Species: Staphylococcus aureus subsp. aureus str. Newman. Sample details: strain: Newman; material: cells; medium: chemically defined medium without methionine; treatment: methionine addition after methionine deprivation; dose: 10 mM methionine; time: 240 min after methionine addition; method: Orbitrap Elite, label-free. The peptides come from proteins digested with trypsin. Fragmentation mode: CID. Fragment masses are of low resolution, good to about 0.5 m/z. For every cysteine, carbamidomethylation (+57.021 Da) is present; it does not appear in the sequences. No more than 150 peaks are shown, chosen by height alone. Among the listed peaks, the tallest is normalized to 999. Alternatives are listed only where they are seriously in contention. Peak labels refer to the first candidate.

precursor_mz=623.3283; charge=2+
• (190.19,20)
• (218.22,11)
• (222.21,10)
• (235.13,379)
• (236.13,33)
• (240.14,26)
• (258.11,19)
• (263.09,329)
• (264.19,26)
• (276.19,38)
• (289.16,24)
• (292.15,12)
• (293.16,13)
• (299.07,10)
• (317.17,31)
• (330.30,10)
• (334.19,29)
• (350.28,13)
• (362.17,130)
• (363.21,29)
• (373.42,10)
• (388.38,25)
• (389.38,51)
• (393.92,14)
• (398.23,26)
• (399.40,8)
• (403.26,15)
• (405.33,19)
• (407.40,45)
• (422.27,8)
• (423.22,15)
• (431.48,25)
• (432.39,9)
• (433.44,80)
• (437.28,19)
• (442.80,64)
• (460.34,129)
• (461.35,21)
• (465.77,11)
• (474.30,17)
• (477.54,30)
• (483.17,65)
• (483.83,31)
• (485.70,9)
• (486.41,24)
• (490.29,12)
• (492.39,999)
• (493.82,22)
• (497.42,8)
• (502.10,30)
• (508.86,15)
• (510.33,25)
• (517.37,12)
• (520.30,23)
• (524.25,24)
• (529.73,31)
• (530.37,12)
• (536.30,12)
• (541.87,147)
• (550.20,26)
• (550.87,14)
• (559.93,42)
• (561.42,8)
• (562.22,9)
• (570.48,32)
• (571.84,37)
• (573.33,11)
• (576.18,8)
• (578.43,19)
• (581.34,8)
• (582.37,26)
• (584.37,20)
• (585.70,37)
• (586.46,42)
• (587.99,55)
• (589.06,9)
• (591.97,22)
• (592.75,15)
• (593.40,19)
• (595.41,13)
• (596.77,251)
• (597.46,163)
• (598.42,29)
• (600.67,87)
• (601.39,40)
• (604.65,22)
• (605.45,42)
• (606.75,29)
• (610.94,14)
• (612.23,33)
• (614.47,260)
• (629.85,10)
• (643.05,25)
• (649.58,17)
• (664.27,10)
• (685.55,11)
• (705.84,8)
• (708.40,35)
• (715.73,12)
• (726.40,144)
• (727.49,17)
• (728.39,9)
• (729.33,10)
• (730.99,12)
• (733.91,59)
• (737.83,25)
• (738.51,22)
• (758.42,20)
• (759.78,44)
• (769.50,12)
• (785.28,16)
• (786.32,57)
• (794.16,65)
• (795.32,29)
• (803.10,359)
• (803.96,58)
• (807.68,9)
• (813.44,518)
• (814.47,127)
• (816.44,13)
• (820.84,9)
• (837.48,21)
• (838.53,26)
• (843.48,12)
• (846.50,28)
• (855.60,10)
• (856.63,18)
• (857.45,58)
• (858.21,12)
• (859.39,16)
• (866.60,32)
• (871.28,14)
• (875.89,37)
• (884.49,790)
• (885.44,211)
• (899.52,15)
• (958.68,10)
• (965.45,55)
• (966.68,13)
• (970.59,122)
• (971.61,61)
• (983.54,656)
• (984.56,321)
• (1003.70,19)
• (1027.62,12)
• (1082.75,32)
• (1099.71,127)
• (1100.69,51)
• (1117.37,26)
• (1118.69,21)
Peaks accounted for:
y2 +EK	276.19
y3 +I	389.38
y4 +A	460.34
y5 +H	597.46
y6 +E	726.40
y7 +S	813.44
y8 +A	884.49
y9 +V	983.54
y9^2	492.39
y10 +V	1082.75
y10^2	541.87
b2 +YV	263.09
b3 +V	362.17
b5 +AS	520.30
b7 +EH	786.32
b8 +A	857.45
b9 +I	970.59
b10 +E	1099.71
y6-H2O	708.40
y9-H2O	965.45
a2	235.13
a3	334.19
prec-H2O^2	614.47
b3 13C	363.21
y4 13C	461.35
y5 13C	598.42
y6 13C	727.49
y7 13C	814.47
y8 13C	885.44
b9 13C	971.61
y9 13C	984.56
b10 13C	1100.69
Top hit: YVVASEHAIEK (very high, 99%)
Elemental formula: C56H88N14O18
Intensity explained: 66%
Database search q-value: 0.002
Protein match: Histidinol-phosphate aminotransferase (hisC, A6QF32)
Protein positions: 232-242
Organism: Staphylococcus aureus
Measured neutral mass: 1244.642 Da
Order not fixed by the main ion series: none